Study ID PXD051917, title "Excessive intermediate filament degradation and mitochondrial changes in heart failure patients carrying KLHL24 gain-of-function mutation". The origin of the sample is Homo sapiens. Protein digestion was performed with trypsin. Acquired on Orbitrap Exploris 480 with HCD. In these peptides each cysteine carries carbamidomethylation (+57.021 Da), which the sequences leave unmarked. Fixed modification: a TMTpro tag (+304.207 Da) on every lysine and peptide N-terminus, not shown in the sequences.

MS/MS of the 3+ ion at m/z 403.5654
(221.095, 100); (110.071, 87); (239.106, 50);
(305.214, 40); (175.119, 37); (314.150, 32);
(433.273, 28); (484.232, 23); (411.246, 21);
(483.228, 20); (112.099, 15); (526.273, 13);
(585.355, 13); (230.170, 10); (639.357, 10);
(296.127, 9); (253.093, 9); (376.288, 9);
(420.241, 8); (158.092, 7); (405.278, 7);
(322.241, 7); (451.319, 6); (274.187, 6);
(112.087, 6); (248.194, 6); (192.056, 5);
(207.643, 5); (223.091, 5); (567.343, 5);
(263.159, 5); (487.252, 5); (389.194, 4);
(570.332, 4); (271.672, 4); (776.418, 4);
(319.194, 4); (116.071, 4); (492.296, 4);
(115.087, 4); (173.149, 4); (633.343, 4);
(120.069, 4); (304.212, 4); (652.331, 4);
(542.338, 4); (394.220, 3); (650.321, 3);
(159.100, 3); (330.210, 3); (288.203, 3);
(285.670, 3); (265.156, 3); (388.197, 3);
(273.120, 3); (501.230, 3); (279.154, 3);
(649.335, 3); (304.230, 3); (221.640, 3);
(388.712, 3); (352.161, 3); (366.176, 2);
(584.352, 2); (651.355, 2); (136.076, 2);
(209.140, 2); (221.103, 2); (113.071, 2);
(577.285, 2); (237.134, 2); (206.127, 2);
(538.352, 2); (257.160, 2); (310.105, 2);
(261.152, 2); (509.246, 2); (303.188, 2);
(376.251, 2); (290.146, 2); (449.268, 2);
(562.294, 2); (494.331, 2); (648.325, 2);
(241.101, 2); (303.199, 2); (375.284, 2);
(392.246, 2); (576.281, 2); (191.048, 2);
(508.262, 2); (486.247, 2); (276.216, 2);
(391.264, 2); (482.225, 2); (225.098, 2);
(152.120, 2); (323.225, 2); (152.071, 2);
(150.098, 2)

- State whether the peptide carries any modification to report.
  No, none.

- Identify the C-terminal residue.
  Arginine, R.

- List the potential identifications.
  QHLDHVR, 0.99

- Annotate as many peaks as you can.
  110.071 = Imm-H, 305.214 = tag ion, 175.119 = y1, 433.273 = b1, 411.246 = y3, 526.273 = y4, 639.357 = y5, 158.092 = y1-NH3, 405.278 = a1, 274.187 = y2, 112.087 = Imm-R-NH3, 570.332 = b2, 776.418 = y6, 542.338 = a2, 394.220 = y3-NH3, 285.670 = b2++, 388.712 = y6++, 352.161 = internal DHV, 366.176 = internal HLD, 206.127 = y3++, 257.160 = y2-NH3, 509.246 = y4-NH3, 508.262 = y4-H2O

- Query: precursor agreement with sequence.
  Calc. m/z 403.5655, error -0.2 ppm.

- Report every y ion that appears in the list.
  y1, y2, y3, y4, y5 and y6.

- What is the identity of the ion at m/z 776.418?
  The signal at m/z 776.418 is annotated y6: the last 6 residues (HLDHVR), charge 1+.

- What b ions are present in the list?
  b1 and b2.